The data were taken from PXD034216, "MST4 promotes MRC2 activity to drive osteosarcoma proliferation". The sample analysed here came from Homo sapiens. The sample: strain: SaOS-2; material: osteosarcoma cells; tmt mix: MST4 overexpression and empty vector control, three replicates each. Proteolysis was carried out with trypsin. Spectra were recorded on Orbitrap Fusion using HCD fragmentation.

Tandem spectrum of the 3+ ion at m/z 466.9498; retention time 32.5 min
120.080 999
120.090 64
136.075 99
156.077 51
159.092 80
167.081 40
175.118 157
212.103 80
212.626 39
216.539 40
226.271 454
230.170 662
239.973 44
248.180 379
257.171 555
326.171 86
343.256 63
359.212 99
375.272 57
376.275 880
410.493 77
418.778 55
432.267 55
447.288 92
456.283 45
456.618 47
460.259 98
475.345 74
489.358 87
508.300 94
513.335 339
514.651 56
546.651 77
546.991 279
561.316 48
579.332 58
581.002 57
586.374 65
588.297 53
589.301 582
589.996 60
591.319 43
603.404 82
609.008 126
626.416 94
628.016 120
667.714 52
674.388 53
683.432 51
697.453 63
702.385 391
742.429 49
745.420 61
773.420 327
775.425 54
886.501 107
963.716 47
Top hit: [TMT6plex]-ETELALHK[TMT6plex], 0.99
Modified residues: a TMT 6/10/11-plex tag on the N-terminus and a TMT 6/10/11-plex tag on K8
Elemental formula: C57[13C]8H109N13[15N]2O18
Monoisotopic mass: 1397.8284 Da
Precursor mass error: -0.6 ppm
Backbone bonds with an ion: 7 of 7
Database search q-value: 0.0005
Order not fixed by the main ion series: none
Peak labels: 230.17 (cleaved tag), 257.17 (y2^2+), 359.21 (b1), 376.28 (y1), 432.27 (a2), 460.26 (b2), 513.34 (y2), 589.30 (b3), 626.42 (y3), 674.39 (a4), 697.45 (y4), 702.39 (b4), 773.42 (b5), 886.50 (b6)